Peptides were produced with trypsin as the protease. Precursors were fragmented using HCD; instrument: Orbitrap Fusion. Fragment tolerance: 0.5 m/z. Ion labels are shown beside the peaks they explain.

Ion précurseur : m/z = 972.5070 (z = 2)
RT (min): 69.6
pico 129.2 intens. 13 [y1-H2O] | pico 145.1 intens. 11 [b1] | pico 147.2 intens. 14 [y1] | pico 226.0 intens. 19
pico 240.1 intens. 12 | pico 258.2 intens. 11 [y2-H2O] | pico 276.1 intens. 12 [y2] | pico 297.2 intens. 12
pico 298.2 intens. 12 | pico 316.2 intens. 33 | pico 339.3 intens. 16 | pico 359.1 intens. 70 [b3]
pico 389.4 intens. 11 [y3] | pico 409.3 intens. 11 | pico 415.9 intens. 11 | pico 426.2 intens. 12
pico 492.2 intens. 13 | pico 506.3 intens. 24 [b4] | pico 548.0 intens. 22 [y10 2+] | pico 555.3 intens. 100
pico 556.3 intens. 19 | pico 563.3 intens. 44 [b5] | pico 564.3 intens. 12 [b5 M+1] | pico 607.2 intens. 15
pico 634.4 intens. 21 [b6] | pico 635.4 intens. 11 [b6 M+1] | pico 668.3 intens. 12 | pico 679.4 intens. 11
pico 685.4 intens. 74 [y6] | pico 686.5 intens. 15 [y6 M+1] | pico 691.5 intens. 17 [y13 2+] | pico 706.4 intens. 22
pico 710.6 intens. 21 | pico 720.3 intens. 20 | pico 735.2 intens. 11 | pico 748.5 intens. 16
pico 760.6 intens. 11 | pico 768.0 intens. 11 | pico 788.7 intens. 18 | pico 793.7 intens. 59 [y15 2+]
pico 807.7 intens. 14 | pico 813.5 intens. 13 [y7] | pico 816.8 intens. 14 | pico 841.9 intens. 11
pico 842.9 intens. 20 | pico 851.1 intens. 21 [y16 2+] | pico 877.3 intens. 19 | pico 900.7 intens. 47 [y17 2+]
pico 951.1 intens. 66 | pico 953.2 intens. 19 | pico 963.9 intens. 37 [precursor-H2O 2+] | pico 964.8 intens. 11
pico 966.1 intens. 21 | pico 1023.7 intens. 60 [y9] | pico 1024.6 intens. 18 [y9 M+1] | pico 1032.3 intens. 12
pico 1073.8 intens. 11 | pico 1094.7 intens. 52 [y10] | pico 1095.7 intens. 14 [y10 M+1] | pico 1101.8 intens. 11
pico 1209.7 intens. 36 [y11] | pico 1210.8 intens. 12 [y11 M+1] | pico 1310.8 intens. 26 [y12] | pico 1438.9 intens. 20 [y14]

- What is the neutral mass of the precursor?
  1942.999 Da, i.e. (m/z − 1.00728) × 2.

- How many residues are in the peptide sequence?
  Residues: 18.

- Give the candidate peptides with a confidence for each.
  (carb)-TVDFGATDAPLKPAQLEK - probable, 90%

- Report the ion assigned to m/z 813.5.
  m/z 813.5 is assigned as y7, that is, the last 7 residues (KPAQLEK), charge 1+.

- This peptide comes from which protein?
  Phosphate-binding protein PstS (pstS, A0A2N9AIF1), residues 73 to 90; the same sequence is also encoded elsewhere (other genes: 1).

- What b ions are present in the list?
  b1, b3, b4, b5 and b6.